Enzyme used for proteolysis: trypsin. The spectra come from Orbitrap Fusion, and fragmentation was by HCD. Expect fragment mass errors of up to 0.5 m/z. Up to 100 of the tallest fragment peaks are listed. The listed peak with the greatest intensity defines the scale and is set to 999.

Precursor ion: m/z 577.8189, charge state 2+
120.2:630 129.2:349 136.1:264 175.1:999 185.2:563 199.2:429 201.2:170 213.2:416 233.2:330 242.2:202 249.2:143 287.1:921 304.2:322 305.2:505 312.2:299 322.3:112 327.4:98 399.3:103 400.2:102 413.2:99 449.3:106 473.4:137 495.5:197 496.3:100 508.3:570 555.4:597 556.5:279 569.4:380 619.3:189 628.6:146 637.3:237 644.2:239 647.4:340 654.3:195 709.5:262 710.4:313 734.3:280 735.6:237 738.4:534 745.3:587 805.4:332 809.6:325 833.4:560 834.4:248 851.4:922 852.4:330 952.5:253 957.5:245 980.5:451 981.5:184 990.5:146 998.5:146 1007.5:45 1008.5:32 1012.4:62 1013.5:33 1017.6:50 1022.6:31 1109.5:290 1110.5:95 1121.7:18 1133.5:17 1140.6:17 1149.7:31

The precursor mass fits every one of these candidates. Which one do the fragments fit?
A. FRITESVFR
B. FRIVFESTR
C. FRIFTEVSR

A fits best. Count of matched b and y ions: 12 for A, 6 for B and 6 for C.

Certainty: very high
Peak assignments: y1 (175.1), b2-NH3 (287.1), b2 (304.2), y2 (322.3), b3-H2O (399.3), y4 (508.3), y5-H2O (619.3), y5 (637.3), b5 (647.4), b6 (734.3), y6 (738.4), b7 (833.4), y7 (851.4), y7 iso1 (852.4), a8 (952.5), b8 (980.5), b8 iso1 (981.5), y8-NH3 (990.5), y8 (1007.5), y8 iso1 (1008.5)